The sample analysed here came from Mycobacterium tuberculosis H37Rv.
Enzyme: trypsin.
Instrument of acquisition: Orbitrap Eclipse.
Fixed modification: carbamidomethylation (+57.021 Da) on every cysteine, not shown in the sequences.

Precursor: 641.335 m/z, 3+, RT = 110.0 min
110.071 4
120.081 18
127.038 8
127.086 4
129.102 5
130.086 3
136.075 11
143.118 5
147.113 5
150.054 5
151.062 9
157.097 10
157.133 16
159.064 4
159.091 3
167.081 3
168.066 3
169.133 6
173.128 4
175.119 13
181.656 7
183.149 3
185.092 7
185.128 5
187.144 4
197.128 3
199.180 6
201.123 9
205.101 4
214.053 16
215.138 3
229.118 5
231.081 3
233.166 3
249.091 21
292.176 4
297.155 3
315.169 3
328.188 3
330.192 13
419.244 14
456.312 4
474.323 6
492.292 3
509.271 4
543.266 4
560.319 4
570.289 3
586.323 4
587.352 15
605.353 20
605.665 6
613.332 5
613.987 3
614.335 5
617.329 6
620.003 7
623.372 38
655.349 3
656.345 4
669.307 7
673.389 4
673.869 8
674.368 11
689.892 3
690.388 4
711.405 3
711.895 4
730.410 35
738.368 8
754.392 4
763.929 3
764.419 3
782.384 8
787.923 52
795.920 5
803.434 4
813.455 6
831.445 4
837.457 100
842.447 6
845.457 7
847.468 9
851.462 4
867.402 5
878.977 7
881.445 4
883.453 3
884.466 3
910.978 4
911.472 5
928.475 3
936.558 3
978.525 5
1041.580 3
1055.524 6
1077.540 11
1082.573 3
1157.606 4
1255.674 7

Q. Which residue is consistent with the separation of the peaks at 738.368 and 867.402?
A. Difference 129.034, in line with glutamate (E) (residue mass 129.043).

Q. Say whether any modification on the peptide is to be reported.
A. Yes. Modification entry: oxidation on M2.

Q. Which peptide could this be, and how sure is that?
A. TM[Oxidation]VDLIRPIEFGDMLR (99%)

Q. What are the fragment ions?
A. 120.081 = imm F, 175.119 = y1, 185.092 = b2-CH4SO, 231.081 = b2-H2O, 249.091 = b2, 328.188 = VDL internal, 419.244 = y3, 617.329 = y10++, 620.003 = p-CH4SO+++, 673.869 = y11++, 674.368 = y11++ iso1, 730.410 = y12++, 738.368 = y6, 787.923 = y13++, 837.457 = y14++, 845.457 = b7, 867.402 = y7, 878.977 = y15-CH4SO++, 910.978 = y15++, 911.472 = y15++ iso1, 1077.540 = y9

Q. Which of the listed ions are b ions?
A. b2 and b7.